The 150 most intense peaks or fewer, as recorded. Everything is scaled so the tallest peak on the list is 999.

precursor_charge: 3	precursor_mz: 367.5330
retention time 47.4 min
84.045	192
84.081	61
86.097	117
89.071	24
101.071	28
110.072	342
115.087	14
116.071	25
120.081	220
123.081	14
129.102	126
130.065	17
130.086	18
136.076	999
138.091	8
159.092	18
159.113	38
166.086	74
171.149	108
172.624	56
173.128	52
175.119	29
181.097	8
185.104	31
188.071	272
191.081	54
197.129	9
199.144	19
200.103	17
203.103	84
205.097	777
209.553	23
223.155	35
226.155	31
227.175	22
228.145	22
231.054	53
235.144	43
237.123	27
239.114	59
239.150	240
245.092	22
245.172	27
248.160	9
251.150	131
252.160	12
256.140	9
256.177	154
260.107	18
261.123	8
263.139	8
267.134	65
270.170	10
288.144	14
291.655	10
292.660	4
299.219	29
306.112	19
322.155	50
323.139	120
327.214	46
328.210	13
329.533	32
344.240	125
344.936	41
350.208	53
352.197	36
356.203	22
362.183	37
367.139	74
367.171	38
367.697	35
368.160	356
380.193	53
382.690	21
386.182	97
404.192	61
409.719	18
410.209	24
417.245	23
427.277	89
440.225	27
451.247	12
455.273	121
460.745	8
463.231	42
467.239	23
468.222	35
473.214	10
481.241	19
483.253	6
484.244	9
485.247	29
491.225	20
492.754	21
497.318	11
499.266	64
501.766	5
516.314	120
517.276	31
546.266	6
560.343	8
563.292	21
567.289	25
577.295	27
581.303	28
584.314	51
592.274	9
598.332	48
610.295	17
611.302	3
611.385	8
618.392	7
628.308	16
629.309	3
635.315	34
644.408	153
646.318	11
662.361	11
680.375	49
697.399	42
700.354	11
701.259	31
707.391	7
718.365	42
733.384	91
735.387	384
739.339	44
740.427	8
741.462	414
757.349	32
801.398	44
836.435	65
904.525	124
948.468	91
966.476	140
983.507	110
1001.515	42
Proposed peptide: VRAQELHTF
Probability correct: 0.99
Molecular formula: C49H77N15O14; Share of listed intensity explained: 27%; Backbone bonds with an ion: 8 of 8; Taxon: Homo sapiens; Neutral mass: 1099.577 Da; Residues the ladder does not order: none
Fragment annotation: 166.086 -> y1, 267.134 -> y2, 404.192 -> y3, 517.276 -> y4, 646.318 -> y5, 1001.515 -> y8, 256.177 -> b2, 327.214 -> b3, 455.273 -> b4, 584.314 -> b5, 697.399 -> b6, 386.182 -> y3-H2O, 499.266 -> y4-H2O, 628.308 -> y5-H2O, 757.349 -> y6-NH3, 983.507 -> y8-H2O, 239.150 -> b2-NH3, 120.081 -> b2-NH3++, 567.289 -> b5-NH3, 680.375 -> b6-NH3, 299.219 -> a3, 427.277 -> a4, 352.197 -> LHT internal, 356.203 -> RAQ internal, 362.183 -> ELH-H2O internal, 380.193 -> ELH internal, 481.241 -> ELHT internal, 485.247 -> RAQE internal, 84.045 -> imm. E-H2O, 86.097 -> imm. L/I, 101.071 -> imm. Q, 110.072 -> imm. H, 629.309 -> y5-H2O M+1
Apparently also in the isolation window: VVYPKVIER, 3+, precursor 368.23. Ions: 175.119 -> y1, 199.144 -> b2, 417.245 -> y3, 516.314 -> y4, 644.408 -> y5, 741.462 -> y6, 904.525 -> y7

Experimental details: Sample from Homo sapiens. The experiment did not involve protease digestion of the sample. The instrument used was Q Exactive HF.